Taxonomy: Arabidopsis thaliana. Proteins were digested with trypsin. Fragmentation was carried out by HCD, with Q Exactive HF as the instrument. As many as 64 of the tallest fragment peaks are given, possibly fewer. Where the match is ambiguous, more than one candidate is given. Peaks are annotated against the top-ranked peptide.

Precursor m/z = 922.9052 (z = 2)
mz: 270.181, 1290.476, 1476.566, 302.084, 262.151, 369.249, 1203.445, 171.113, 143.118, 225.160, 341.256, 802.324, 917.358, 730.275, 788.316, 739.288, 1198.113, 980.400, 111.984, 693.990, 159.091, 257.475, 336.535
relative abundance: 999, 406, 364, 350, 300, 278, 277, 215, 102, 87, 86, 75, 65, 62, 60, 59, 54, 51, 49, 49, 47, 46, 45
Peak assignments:
mz,ion
262.151,y2 +SR
802.324,y6
917.358,y7 +D
1203.445,y10 +GND
1290.476,y11 +S
1476.566,y12 +W
788.316,y13^2 +V
171.113,b2 +GI
270.181,b3 +V
369.249,b4 +V
730.275,y12-NH3^2
143.118,a2
341.256,a4
159.091,Imm-W
Best hit: GIVVWSGNDDQC[+57.0215]HDSR
Chance of being right: 0.99
Modified residues: carbamidomethylation on C12 | Calculated mass: 1843.7908 Da | Mass error: +2.8 ppm | Explained intensity: 81% | Bond coverage: 8 of 15 | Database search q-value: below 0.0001 | Observed mass: 1843.796 Da | Stretches of unproven order: G1-I2, G7-D9, Q11-D14, S15-R16